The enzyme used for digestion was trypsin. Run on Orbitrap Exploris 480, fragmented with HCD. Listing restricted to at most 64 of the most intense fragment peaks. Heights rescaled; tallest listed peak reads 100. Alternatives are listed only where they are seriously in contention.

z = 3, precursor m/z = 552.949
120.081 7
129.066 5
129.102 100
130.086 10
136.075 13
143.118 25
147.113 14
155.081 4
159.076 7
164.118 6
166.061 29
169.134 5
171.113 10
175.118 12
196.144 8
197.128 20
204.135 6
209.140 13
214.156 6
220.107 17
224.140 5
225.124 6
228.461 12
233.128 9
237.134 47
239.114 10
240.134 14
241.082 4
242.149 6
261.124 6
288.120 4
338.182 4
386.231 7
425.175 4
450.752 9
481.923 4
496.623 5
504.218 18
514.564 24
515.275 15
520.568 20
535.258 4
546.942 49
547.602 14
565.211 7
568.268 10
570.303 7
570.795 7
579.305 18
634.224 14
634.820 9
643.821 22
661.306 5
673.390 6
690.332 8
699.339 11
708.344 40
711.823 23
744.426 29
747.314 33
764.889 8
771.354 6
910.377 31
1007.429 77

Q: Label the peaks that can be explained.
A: 175.118 y1 | 386.231 y6++ | 450.752 y7++ | 515.275 y8++ | 579.305 y9++ | 643.821 y10++ | 708.344 y11++ | 764.889 y12++ | 242.149 b2 | 570.303 y4-NH3 | 570.795 y9-NH3++ | 634.820 y10-H2O++ | 699.339 y11-H2O++ | 224.140 b2-H2O | 225.124 b2-NH3 | 214.156 a2 | 546.942 prec-H2O+++

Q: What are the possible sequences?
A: QLEEQEEALRQQR
Posterior probability: 99%

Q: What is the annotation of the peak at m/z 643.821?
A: The ion y10++ gives the peak at m/z 643.821; it corresponds to the last 10 residues (EQEEALRQQR), charge 2+.

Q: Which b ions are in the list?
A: b2.